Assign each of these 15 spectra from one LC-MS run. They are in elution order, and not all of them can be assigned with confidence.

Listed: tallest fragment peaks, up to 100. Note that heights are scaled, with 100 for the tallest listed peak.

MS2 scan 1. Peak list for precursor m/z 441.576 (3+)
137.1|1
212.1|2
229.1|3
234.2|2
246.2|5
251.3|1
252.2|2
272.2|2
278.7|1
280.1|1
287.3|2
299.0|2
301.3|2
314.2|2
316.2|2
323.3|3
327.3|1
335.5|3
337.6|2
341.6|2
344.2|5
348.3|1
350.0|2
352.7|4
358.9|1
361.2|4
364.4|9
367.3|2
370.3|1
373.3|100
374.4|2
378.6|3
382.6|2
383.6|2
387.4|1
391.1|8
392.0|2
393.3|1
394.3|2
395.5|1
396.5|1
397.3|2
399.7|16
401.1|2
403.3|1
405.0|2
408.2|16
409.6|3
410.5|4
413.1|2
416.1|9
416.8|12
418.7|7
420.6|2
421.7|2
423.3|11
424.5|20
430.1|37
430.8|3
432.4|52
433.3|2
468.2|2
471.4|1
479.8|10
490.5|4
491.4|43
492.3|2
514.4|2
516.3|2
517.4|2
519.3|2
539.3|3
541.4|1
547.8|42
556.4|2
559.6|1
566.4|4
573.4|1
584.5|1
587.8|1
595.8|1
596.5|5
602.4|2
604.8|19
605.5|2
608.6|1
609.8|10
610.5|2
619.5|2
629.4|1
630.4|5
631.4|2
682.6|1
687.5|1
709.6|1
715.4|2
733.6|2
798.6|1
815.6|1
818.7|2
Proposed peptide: NNK[Label:13C(6)15N(2)]PQNQPAAPK[Label:13C(6)15N(2)]
Chance of being right: 0.99
Assignments: 229.1 = b(2); 234.2 = y(2)-H2O; 252.2 = y(2); 323.3 = y(3); 352.7 = b(6)²⁺; 394.3 = y(4); 408.2 = b(7)-NH3²⁺ or b(7)-H2O²⁺; 416.8 = b(7)²⁺; 479.8 = y(9)²⁺; 491.4 = y(5); 492.3 = y(5) 13C; 547.8 = y(10)²⁺; 604.8 = y(11)²⁺; 619.5 = y(6)

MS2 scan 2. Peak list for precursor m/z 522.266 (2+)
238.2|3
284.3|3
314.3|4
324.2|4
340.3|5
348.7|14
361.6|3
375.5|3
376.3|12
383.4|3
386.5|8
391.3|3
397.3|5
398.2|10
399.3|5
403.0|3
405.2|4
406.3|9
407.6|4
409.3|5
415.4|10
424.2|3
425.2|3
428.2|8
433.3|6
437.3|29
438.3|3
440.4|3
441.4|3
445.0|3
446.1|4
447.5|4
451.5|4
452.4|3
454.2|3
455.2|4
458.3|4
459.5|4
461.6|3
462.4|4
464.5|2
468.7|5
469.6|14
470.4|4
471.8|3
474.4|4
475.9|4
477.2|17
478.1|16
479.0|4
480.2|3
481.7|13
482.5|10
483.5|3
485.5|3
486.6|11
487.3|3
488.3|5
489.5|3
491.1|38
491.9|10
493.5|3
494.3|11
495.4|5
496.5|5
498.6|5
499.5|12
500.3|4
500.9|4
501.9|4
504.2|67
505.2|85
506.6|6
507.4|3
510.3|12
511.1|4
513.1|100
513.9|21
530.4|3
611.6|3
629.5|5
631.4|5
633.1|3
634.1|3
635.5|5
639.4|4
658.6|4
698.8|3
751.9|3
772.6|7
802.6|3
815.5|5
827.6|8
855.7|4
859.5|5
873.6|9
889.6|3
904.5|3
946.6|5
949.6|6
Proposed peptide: AVTHTEYSK[Label:13C(6)15N(2)]
Chance of being right: 0.99
Assignments: 391.3 = b(4)-H2O; 405.2 = y(3); 409.3 = b(4); 437.3 = y(7)²⁺; 510.3 = b(5); 511.1 = b(5) 13C; 513.1 = precursor-H2O²⁺; 639.4 = b(6); 873.6 = y(7)

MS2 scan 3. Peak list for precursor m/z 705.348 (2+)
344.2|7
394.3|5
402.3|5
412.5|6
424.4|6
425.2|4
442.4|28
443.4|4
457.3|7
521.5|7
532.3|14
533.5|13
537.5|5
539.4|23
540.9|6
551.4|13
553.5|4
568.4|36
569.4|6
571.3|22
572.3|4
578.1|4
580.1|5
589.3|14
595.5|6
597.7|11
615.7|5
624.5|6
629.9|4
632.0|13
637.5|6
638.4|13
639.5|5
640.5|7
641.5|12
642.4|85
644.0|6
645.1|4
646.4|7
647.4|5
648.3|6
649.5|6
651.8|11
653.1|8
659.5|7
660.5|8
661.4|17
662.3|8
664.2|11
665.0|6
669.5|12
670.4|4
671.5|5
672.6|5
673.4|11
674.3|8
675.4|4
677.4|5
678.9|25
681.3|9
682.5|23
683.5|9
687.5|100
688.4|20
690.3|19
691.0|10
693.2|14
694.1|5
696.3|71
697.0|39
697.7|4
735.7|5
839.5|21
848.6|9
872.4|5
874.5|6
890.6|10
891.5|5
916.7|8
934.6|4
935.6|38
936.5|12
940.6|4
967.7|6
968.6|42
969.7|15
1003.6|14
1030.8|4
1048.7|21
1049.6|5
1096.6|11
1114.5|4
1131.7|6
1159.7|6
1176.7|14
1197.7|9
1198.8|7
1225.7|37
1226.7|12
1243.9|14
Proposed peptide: SQQLSR[Label:13C(6)15N(4)]EEQER[Label:13C(6)15N(4)]
Chance of being right: 0.99
Assignments: 344.2 = b(3); 442.4 = y(3); 443.4 = y(3) 13C; 457.3 = b(4); 571.3 = y(4); 572.3 = y(4) 13C; 682.5 = a(6) or y(5)-H2O; 696.3 = precursor-H2O²⁺; 839.5 = b(7); 968.6 = b(8); 969.7 = b(8) 13C; 1048.7 = y(8)-H2O; 1096.6 = b(9); 1176.7 = y(9)-H2O; 1225.7 = b(10); 1226.7 = b(10) 13C

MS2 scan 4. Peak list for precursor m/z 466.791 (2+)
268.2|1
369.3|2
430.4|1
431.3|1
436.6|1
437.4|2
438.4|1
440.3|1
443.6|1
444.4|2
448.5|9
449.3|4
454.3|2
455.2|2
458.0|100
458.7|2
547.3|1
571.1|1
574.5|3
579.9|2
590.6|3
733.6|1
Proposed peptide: QAIK[Label:13C(6)15N(2)]DTIK[Label:13C(6)15N(2)]
Chance of being right: 0.55
Alternative assignments: something unlisted (0.45)
Assignments: 369.3 = y(3); 458.0 = precursor-H2O²⁺

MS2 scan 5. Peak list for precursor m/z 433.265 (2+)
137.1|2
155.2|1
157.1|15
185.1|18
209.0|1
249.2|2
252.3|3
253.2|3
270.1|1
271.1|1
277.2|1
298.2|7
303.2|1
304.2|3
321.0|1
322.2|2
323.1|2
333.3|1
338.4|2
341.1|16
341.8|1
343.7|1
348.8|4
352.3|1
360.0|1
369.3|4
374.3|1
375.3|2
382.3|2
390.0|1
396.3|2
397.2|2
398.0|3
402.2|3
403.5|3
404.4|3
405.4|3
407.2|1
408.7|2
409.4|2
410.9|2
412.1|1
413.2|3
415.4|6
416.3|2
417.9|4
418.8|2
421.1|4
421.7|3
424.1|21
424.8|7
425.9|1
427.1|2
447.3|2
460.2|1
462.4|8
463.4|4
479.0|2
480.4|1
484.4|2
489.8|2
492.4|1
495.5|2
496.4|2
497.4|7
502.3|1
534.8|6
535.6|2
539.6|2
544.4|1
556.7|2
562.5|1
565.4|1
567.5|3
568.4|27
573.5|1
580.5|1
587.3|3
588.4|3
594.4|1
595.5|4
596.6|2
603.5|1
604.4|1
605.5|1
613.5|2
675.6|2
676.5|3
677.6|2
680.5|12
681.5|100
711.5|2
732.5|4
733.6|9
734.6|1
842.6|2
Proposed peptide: AIIADGGIK[Label:13C(6)15N(2)]
Chance of being right: 0.99
Assignments: 157.1 = a(2); 185.1 = b(2); 298.2 = b(3); 341.1 = y(7)²⁺; 369.3 = b(4); 424.1 = precursor-H2O²⁺; 497.4 = y(5); 568.4 = y(6); 681.5 = y(7)

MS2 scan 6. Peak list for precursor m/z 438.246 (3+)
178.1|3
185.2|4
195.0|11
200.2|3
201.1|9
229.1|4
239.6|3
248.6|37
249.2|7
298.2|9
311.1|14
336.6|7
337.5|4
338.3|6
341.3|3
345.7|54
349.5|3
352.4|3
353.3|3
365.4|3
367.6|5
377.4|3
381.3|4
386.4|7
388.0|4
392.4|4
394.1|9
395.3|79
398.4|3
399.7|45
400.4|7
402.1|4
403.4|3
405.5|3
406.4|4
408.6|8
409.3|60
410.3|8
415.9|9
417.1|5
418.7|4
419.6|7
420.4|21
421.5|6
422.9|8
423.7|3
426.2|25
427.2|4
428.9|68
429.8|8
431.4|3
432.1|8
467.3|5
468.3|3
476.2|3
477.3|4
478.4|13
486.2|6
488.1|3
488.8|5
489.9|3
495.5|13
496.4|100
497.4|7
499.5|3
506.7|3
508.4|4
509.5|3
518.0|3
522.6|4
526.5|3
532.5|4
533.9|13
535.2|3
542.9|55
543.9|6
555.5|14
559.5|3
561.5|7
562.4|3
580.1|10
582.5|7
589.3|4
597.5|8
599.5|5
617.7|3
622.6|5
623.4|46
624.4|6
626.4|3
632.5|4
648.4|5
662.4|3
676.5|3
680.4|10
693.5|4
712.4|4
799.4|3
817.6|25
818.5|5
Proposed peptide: DIIR[Label:13C(6)15N(4)]DGHPTLR[Label:13C(6)15N(4)]
Chance of being right: 0.99
Assignments: 185.2 = y(1); 201.1 = a(2); 229.1 = b(2); 298.2 = y(2); 345.7 = y(6)²⁺; 409.3 = b(7)²⁺; 478.4 = y(4)-H2O; 496.4 = y(4); 497.4 = y(4) 13C; 533.9 = y(9)-H2O²⁺; 542.9 = y(9)²⁺; 623.4 = b(5); 624.4 = b(5) 13C; 680.4 = b(6); 817.6 = b(7); 818.5 = b(7) 13C

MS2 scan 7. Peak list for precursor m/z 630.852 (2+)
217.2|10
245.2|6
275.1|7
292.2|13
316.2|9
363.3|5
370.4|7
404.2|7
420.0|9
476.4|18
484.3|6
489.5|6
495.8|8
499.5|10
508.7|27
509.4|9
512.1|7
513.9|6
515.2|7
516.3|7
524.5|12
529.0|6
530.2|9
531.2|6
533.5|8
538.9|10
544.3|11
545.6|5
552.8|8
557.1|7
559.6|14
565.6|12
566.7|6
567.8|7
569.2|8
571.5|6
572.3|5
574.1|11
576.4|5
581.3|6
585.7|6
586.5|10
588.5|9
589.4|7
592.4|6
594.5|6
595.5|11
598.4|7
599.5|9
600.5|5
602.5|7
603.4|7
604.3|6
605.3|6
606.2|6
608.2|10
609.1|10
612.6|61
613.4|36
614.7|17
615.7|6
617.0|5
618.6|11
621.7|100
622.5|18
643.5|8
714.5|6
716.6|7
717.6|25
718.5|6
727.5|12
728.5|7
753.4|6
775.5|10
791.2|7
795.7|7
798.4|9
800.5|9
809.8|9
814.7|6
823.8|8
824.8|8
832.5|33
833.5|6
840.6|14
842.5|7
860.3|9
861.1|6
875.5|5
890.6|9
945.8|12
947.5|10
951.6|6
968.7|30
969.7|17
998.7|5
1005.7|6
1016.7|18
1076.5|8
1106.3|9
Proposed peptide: ALADHLVLQDR[Label:13C(6)15N(4)]
Chance of being right: 0.98
Assignments: 538.9 = y(9)²⁺ or b(10)²⁺; 595.5 = y(10)²⁺; 621.7 = precursor-H2O²⁺; 753.4 = y(6); 890.6 = y(7); 1005.7 = y(8)

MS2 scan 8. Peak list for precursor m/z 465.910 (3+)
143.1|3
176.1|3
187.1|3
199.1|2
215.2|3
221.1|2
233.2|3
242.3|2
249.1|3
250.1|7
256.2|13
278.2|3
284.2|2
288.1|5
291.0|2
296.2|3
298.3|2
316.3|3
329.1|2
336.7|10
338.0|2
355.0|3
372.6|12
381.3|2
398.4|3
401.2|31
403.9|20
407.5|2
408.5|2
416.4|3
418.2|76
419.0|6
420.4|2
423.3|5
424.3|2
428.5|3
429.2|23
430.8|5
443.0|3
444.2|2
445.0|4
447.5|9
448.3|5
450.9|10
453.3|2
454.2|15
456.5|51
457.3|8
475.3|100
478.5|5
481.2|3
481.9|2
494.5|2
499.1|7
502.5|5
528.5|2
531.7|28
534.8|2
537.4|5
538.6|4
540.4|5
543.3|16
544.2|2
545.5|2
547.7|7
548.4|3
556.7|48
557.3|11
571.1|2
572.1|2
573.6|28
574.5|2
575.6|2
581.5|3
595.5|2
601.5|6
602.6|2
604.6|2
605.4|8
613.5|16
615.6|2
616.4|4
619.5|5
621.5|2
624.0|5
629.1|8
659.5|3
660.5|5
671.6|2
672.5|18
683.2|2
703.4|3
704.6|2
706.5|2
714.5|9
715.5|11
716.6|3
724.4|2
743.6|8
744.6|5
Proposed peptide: EGFINYPHSPVK[Label:13C(6)15N(2)]
Chance of being right: 0.99
Assignments: 187.1 = b(2); 336.7 = y(6)²⁺; 403.9 = y(10)³⁺; 418.2 = y(7)²⁺; 429.2 = b(4)-H2O; 475.3 = y(8)²⁺; 531.7 = y(9)²⁺; 543.3 = b(5)-H2O; 544.2 = b(5)-H2O 13C; 557.3 = y(5)-H2O; 672.5 = y(6)

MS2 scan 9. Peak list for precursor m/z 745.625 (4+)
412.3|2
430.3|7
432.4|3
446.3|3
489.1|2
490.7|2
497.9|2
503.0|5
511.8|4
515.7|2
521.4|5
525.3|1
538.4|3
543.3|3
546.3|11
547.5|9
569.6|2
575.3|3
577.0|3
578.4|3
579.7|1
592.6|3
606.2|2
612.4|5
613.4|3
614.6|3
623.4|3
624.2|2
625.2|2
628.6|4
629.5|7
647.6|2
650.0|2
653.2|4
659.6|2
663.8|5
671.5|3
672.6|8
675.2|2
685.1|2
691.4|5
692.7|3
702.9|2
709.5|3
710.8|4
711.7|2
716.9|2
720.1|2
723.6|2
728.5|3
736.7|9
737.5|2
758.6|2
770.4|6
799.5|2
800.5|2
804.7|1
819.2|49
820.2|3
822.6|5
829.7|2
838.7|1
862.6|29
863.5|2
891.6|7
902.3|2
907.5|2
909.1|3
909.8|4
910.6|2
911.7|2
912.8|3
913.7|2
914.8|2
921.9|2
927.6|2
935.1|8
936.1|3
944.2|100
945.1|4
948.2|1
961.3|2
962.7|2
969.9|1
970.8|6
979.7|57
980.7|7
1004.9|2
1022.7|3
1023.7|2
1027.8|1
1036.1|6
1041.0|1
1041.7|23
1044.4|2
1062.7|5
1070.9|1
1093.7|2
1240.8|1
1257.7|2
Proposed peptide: VTNK[Label:13C(6)15N(2)]EELSLAYSPGVAEPC[Carbamidomethyl]K[Label:13C(6)15N(2)]DIYEDK[Label:13C(6)15N(2)]
Chance of being right: 0.99
Assignments: 546.3 = y(14)³⁺; 770.4 = y(13)²⁺; 819.2 = y(14)²⁺; 822.6 = b(7); 862.6 = y(15)²⁺; 935.1 = y(16)-H2O²⁺; 944.2 = y(16)²⁺; 979.7 = y(17)²⁺; 1022.7 = b(9); 1023.7 = b(9) 13C; 1036.1 = y(18)²⁺

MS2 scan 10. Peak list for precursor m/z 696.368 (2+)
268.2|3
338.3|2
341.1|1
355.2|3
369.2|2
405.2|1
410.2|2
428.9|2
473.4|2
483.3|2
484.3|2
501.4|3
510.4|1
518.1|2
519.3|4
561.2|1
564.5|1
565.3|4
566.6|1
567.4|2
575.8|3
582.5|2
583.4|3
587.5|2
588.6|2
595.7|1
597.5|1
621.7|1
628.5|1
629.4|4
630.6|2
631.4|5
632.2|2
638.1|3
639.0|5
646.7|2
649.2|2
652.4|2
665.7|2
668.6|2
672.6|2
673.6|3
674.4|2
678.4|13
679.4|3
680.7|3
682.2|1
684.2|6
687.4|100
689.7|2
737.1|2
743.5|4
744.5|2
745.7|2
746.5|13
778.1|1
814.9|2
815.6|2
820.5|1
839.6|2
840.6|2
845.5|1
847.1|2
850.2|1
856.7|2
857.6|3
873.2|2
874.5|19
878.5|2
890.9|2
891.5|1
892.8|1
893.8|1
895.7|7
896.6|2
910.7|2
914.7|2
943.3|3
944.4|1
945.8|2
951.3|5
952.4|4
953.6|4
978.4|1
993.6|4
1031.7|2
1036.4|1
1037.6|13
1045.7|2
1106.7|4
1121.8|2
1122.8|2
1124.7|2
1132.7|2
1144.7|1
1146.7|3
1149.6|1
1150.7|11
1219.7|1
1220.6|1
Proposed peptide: QLLYQDFSEIK[Label:13C(6)15N(2)]
Chance of being right: 0.99
Assignments: 268.2 = y(2); 338.3 = b(3)-NH3; 355.2 = b(3); 484.3 = y(4); 501.4 = b(4)-NH3; 629.4 = b(5)-NH3; 630.6 = b(5)-NH3 13C; 631.4 = y(5); 632.2 = y(5) 13C; 687.4 = precursor-H2O²⁺; 743.5 = b(6)-H2O; 746.5 = y(6); 874.5 = y(7); 1037.6 = y(8); 1106.7 = b(9)-H2O; 1132.7 = y(9)-H2O; 1150.7 = y(9)

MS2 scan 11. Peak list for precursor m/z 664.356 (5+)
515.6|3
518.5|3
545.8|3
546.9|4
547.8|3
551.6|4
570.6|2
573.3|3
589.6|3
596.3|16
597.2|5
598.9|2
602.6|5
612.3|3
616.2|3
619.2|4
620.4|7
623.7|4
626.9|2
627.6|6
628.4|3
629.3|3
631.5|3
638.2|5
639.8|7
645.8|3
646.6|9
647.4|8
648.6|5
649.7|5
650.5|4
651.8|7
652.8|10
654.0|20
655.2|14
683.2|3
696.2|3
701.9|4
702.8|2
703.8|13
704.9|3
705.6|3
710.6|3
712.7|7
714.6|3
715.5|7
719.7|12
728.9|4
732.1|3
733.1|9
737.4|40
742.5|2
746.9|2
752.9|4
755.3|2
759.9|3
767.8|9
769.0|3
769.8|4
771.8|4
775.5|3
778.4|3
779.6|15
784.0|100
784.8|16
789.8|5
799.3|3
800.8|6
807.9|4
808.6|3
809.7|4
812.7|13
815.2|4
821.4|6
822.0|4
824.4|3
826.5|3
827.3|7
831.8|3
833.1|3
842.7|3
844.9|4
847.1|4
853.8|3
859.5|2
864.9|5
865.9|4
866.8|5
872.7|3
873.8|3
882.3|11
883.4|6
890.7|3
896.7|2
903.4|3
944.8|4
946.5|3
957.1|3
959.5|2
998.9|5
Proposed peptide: ANWAEQIAHGK[Label:13C(6)15N(2)]PSGIDTQTIVSGK[Label:13C(6)15N(2)]PVWFQK[Label:13C(6)15N(2)]
Chance of being right: 0.50
Alternative assignments: something unlisted (0.50)
Assignments: 652.8 = y(11)²⁺

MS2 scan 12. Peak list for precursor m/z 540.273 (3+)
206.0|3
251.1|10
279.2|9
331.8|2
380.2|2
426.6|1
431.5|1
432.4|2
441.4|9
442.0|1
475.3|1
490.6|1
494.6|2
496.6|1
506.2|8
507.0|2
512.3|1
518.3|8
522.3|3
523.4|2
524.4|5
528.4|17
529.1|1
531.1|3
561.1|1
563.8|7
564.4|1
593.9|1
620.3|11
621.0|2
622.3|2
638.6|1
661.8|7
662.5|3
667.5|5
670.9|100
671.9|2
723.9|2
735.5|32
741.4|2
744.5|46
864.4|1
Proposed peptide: MFTIDFSDHTGLVK[Label:13C(6)15N(2)]
Chance of being right: 0.99
Assignments: 251.1 = a(2); 279.2 = b(2); 331.8 = y(6)²⁺; 506.2 = y(9)²⁺; 563.8 = y(10)²⁺; 620.3 = y(11)²⁺; 661.8 = y(12)-H2O²⁺; 670.9 = y(12)²⁺; 723.9 = b(13)-H2O²⁺; 735.5 = y(13)-H2O²⁺; 744.5 = y(13)²⁺

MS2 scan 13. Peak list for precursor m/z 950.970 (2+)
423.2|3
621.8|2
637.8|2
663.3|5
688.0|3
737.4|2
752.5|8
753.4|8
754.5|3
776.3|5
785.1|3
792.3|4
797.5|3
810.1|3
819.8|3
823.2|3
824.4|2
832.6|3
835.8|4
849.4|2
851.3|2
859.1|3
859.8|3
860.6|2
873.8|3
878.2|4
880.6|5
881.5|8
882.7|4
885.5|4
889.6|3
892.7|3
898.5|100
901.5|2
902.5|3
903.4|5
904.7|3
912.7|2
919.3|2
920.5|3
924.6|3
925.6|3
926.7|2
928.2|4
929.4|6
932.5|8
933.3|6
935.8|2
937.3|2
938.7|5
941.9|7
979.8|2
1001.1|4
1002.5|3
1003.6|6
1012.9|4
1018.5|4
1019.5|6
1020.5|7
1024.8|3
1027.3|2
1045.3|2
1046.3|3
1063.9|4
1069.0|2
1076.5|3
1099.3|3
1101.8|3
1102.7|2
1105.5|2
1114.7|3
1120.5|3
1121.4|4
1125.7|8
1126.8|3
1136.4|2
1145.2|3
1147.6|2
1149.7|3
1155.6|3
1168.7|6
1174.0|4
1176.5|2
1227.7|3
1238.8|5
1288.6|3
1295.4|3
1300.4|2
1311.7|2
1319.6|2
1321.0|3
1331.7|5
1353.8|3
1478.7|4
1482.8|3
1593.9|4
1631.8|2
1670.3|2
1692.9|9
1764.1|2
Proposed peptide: HAVDFSQINILDYDDK[Label:13C(6)15N(2)]
Chance of being right: 0.90
Assignments: 663.3 = y(5); 880.6 = b(8)-H2O; 881.5 = b(8)-NH3; 889.6 = y(7); 898.5 = b(8); 1003.6 = y(8); 1125.7 = b(10); 1126.8 = b(10) 13C; 1238.8 = b(11); 1331.7 = y(11); 1353.8 = b(12); 1478.7 = y(12); 1593.9 = y(13); 1631.8 = b(14); 1692.9 = y(14)

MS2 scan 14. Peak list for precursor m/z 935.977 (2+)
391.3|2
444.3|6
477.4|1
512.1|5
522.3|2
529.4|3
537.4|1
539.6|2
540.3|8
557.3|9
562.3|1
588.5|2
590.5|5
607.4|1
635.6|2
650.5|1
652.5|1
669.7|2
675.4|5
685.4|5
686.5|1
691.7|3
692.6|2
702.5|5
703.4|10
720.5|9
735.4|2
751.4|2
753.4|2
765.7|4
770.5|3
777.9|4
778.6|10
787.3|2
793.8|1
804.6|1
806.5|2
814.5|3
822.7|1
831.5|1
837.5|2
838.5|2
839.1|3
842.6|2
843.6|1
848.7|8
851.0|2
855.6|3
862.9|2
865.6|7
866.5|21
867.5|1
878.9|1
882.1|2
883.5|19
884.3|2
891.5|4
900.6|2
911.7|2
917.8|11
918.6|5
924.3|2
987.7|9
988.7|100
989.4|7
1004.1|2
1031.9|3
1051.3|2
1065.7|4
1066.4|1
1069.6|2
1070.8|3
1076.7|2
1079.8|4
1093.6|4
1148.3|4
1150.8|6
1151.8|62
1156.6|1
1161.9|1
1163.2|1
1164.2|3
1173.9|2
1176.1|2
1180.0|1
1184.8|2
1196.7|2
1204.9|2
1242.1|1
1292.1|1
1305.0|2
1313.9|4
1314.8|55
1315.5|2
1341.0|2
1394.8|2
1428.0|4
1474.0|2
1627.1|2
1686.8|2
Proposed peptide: LTDNIYYPISTLYER[Label:13C(6)15N(4)]
Chance of being right: 0.99
Assignments: 444.3 = b(4); 529.4 = a(5); 540.3 = b(5)-NH3; 557.3 = b(5); 590.5 = y(4); 702.5 = b(6)-H2O; 703.4 = b(6)-NH3; 720.5 = b(6); 778.6 = y(6); 855.6 = a(7); 865.6 = b(7)-H2O; 866.5 = b(7)-NH3; 867.5 = b(7)-NH3 13C; 883.5 = b(7); 891.5 = y(7); 988.7 = y(8); 1065.7 = a(9); 1093.6 = b(9); 1151.8 = y(9); 1314.8 = y(10); 1428.0 = y(11)

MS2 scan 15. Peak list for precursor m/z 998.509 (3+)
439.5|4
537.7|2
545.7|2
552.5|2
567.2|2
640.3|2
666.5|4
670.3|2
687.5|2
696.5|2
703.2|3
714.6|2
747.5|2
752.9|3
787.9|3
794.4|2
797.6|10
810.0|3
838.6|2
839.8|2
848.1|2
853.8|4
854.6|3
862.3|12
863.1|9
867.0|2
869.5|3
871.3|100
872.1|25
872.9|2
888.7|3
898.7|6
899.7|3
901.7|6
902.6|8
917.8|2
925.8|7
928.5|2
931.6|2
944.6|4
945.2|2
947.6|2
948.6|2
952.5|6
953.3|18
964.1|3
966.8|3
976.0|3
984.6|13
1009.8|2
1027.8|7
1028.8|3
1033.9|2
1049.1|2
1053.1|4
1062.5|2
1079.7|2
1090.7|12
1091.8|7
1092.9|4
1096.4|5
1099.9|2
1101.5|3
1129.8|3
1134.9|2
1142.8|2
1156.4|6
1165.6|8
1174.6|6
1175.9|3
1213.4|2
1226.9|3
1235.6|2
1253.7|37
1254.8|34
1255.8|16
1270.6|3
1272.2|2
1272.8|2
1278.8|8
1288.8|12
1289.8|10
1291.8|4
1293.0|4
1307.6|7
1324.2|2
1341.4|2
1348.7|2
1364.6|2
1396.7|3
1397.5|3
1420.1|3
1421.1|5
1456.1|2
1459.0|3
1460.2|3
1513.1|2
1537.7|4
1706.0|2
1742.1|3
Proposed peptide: AMPIIIHGDAAYPGQGINFETMNLGNLK[Label:13C(6)15N(2)]
Chance of being right: 0.99
Assignments: 439.5 = y(4); 552.5 = y(5); 666.5 = y(6); 797.6 = y(7); 862.3 = y(16)-H2O²⁺; 871.3 = y(16)²⁺; 898.7 = y(8); 899.7 = y(8) 13C; 948.6 = b(9); 952.5 = y(17)²⁺; 1027.8 = y(9); 1028.8 = y(9) 13C; 1090.7 = b(11); 1091.8 = b(11) 13C; 1253.7 = b(12); 1254.8 = b(12) 13C; 1288.8 = y(11); 1289.8 = y(11) 13C; 1706.0 = b(17)

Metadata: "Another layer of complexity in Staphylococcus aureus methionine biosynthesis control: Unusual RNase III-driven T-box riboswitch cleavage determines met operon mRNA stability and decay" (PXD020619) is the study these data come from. Organism: Staphylococcus aureus subsp. aureus str. Newman. The digesting enzyme was trypsin. Note that fragmentation was by CID. Fragment m/z values are accurate only to about 0.5.